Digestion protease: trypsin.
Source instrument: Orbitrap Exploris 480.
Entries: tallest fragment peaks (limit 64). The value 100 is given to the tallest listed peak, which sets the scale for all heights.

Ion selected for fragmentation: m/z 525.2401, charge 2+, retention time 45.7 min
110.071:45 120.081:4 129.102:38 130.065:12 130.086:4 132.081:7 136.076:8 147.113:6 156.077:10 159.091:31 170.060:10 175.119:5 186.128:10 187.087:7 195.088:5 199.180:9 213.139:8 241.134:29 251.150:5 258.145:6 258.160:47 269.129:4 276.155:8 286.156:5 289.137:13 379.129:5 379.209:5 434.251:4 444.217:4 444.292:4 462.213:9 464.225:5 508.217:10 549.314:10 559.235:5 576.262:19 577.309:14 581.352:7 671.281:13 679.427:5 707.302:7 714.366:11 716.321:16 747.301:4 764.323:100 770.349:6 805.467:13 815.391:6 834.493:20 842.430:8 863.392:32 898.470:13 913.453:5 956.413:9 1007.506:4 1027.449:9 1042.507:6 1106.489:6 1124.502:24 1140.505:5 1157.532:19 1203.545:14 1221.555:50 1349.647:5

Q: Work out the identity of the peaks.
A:
147.113: y1
276.155: y2
576.262: y5
707.302: y6
764.323: y7
863.392: y8
286.156: b2
129.102: y1-H2O
130.086: y1-NH3
258.145: y2-H2O
559.235: y5-NH3
747.301: y7-NH3
258.160: a2
159.091: imm(W)

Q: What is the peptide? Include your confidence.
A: WVGMNGEEK (firm)